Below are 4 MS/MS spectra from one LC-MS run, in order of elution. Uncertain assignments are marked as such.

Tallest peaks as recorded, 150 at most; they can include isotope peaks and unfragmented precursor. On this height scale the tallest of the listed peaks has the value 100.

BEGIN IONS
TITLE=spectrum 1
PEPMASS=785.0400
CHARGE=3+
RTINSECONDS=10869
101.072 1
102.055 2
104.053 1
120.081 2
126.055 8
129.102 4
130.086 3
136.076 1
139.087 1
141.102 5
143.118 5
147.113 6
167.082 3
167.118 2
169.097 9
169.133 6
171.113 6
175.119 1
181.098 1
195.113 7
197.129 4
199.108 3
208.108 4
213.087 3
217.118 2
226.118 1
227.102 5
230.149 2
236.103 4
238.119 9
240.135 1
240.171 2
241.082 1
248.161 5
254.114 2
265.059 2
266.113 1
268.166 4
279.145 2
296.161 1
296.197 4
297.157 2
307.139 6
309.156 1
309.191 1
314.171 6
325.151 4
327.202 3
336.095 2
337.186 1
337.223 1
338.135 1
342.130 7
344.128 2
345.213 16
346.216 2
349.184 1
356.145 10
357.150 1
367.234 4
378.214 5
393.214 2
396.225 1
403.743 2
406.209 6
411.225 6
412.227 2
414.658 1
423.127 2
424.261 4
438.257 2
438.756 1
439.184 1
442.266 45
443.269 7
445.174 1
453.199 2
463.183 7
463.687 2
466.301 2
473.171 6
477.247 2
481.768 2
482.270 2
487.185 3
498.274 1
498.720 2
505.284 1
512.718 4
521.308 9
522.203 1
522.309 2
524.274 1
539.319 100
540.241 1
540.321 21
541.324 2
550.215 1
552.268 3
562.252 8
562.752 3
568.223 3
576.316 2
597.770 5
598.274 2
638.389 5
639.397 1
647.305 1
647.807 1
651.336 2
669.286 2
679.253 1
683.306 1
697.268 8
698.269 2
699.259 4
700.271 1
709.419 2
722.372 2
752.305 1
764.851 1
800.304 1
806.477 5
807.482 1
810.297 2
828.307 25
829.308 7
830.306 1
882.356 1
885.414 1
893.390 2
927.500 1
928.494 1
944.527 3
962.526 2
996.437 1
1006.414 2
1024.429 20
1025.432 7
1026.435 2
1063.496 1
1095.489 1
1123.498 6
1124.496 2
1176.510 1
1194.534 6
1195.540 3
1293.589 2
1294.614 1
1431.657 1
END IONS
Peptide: MPDEPEEPVVAVSS(ph)PAVPPPTK
ID confidence: fairly high, 85%
Other contenders: MPDEPEEPVVAVS(ph)SPAVPPPTK - very low, 10%
Localization is not certain.
Molecular formula: C101H162N23O37PS
Organism: Homo sapiens
Fragment assignments (first sequence): immonium E (102.06), immonium M (104.05), y1-H2O (129.10), y1-NH3 (130.09), internal-PA-CO (141.10), internal-VA-CO (143.12), y1 (147.11), internal-PP-CO (167.12), internal-PA (169.10), internal-PV-CO (169.13), internal-VA (171.11), internal-PT-H2O (181.10), internal-PP (195.11), internal-PV (197.13), internal-PT (199.11), internal-PD (213.09), internal-EP (227.10), y2-H2O (230.15), y2 (248.16), internal-S(ph)P (265.06), internal-PAV (268.17), internal-PPT (296.16), internal-PVV (296.20), y3-H2O (327.20), internal-S(ph)PA (336.10), internal-EPE-H2O (338.14), internal-PDE (342.13), b3 (344.13), y3 (345.21), y3 13C (346.22), internal-EPE (356.15), internal-EPE 13C (357.15), internal-PVVA (367.23), internal-PPPT (393.21), y8(2+) (403.74), internal-SS(ph)PA (423.13), y9-H3PO4(2+) (438.26), y9-H3PO4(2+) 13C (438.76), internal-PDEP (439.18), y4 (442.27), y4 13C (443.27), a4 (445.17), internal-PEEP (453.20), internal-PVVAV (466.30), b4 (473.17), y10-H3PO4(2+) (481.77), y10-H3PO4(2+) 13C (482.27), y5-H2O (521.31), y5-H2O 13C (522.31), y5 (539.32), y5 13C (540.32), y5 13C2 (541.32), internal-PEEPV (552.27), internal-PDEPE (568.22), y6 (638.39), y6 13C (639.40), internal-PEEPVV (651.34), internal-PDEPEE (697.27), internal-PDEPEE 13C (698.27), b6 (699.26), y7 (709.42), y8 (806.48), y8 13C (807.48), b7-H2O (810.30), b7 (828.31), b7 13C (829.31), b7 13C2 (830.31), y10-H3PO4 (962.53), a9 (996.44), b9-H2O (1006.41), b9 (1024.43), b9 13C (1025.43), b9 13C2 (1026.44), b10 (1123.50), b10 13C (1124.50), b11 (1194.53), b11 13C (1195.54)

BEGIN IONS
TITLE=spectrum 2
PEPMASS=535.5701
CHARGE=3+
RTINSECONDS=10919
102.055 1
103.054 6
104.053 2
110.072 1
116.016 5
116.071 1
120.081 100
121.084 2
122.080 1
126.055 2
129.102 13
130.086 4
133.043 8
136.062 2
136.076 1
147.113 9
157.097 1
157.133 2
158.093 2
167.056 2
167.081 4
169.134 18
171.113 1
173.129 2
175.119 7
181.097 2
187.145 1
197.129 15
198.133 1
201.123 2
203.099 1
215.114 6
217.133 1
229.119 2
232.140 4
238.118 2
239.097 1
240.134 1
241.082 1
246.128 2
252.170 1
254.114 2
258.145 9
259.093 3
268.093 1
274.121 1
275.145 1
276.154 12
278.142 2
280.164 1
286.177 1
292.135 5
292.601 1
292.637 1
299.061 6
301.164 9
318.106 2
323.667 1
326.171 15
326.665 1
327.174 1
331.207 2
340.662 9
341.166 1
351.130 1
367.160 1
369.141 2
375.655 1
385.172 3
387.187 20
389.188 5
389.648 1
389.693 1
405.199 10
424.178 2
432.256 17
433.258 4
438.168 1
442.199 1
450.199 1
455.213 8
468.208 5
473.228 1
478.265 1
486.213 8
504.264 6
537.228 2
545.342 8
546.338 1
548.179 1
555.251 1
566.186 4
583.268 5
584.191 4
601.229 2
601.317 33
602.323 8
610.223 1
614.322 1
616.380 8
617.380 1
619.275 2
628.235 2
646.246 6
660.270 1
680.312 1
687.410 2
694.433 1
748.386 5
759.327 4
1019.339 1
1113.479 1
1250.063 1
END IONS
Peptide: VDS(ph)TTC(cam)LFPVEEK
ID confidence: medium, 65%
Other contenders: VDST(ph)TC(cam)LFPVEEK - very low, 25%; VDSTT(ph)C(cam)LFPVEEK - very low, 5%
Localization is not certain.
Organism: Homo sapiens
Fragment assignments (first sequence): immonium E (102.06), immonium F (120.08), immonium F 13C (121.08), y1-H2O (129.10), y1-NH3 (130.09), immonium C(cam) (133.04), y1 (147.11), internal-PV-CO (169.13), internal-PV (197.13), internal-PV 13C (198.13), internal-VE-CO (201.12), y3(2+) (203.10), internal-VE (229.12), internal-EE-H2O (241.08), internal-C(cam)L-CO (246.13), y2-H2O (258.15), internal-EE (259.09), internal-C(cam)L (274.12), y2 (276.15), y5(2+) (301.16), internal-PVE (326.17), internal-PVE 13C (327.17), b4-H3PO4 (385.17), y3-H2O (387.19), y3 (405.20), internal-PVEE (455.21), y4 (504.26), b5-H2O (566.19), b5 (584.19), y5 (601.32), y5 13C (602.32), b6-H3PO4 (646.25), y6 (748.39), b7-H3PO4 (759.33)

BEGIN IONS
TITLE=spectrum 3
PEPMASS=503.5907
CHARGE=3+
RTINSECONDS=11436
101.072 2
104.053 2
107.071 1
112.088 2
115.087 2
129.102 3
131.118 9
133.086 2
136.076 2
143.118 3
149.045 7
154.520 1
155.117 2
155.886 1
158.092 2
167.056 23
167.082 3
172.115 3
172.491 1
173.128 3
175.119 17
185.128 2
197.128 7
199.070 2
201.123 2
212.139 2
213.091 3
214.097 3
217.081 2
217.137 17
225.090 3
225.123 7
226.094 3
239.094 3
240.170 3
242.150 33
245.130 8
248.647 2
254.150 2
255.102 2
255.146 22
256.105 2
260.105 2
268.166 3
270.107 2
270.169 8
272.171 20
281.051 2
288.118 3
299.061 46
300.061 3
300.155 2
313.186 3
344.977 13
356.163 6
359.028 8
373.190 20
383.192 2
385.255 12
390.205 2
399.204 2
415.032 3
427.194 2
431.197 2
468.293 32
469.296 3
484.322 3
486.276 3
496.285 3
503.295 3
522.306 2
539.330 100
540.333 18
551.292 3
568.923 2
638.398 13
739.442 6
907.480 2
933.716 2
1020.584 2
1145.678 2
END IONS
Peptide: IQMLADTVAT(ph)LPR
ID confidence: high, 99%
Molecular formula: C62H110N17O22PS
Organism: Homo sapiens
Fragment assignments: immonium Q (101.07), immonium M (104.05), immonium R-NH3 (112.09), y1-NH3 (158.09), internal-TV-CO (173.13), y1 (175.12), internal-LA (185.13), internal-DT-H2O (199.07), internal-TV (201.12), internal-DT (217.08), internal-ML-CO (217.14), b2-NH3 (225.12), b2 (242.15), internal-ML (245.13), y2-NH3 (255.15), internal-QM (260.11), internal-ADT-H2O (270.11), y5-H3PO4(2+) (270.17), y2 (272.17), internal-ADT (288.12), internal-LAD (300.16), b3-NH3 (356.16), b3 (373.19), y3 (385.26), internal-MLAD (431.20), y4-H3PO4 (468.29), y4-H3PO4 13C (469.30), b4 (486.28), y5-H3PO4 (539.33), y5-H3PO4 13C (540.33), y6-H3PO4 (638.40), y7-H3PO4 (739.44)

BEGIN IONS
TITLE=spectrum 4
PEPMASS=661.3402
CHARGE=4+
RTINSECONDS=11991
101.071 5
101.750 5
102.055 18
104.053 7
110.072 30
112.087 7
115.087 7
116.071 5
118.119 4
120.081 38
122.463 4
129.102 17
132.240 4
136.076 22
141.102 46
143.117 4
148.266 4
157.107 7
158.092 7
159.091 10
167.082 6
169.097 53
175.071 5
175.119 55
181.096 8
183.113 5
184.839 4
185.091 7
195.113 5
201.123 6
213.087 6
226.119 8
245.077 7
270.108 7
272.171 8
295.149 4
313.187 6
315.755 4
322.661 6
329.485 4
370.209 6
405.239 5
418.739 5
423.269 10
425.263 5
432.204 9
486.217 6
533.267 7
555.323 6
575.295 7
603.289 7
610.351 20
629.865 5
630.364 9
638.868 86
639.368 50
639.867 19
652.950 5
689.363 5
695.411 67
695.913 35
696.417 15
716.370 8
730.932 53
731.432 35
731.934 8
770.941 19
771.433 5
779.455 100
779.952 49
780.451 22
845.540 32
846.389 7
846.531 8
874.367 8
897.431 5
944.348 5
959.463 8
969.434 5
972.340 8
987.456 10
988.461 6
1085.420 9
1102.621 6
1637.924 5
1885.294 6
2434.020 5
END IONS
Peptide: DSS(ph)PSRDFLPALGSMRPPIIIHR
ID confidence: low, 45%
Other contenders: DS(ph)SPSRDFLPALGSMRPPIIIHR - very low, 30%; DSSPS(ph)RDFLPALGSMRPPIIIHR - very low, 15%
Localization is not certain.
Organism: Homo sapiens
Fragment assignments (first sequence): immonium M (104.05), immonium H (110.07), immonium R-NH3 (112.09), immonium F (120.08), internal-PA-CO (141.10), y1-H2O (157.11), y1-NH3 (158.09), internal-PS-H2O (167.08), internal-PA (169.10), a2 (175.07), y1 (175.12), internal-PS (185.09), internal-PP (195.11), y2-NH3 (295.15), y7(2+) (423.27), y3 (425.26), internal-GSMR (432.20), internal-PSRDF (603.29), y10(2+) (610.35), y11-H2O(2+) (629.87), y11-NH3(2+) (630.36), y11(2+) (638.87), y11(2+) 13C (639.37), y11(2+) 13C2 (639.87), y12(2+) (695.41), y12(2+) 13C (695.91), y12(2+) 13C2 (696.42), internal-PSRDFL (716.37), y13(2+) (730.93), y13(2+) 13C (731.43), y13(2+) 13C2 (731.93), y14-NH3(2+) (770.94), y14(2+) (779.46), y14(2+) 13C (779.95), y14(2+) 13C2 (780.45), y7 (845.54), b8-H3PO4 (874.37), a8 (944.35), b8 (972.34), b9-H3PO4 (987.46), b9-H3PO4 13C (988.46), b9 (1085.42)

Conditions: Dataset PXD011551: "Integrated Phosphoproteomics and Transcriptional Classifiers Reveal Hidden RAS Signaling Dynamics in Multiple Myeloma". The sample was taken from Homo sapiens. Sample conditions: health: multiple myeloma; strain: MM.1S; extract: phosphopeptide enrichment (Fe3+-IMAC). Digested with trypsin. MS2 spectra: HCD, acquired on Q Exactive Plus.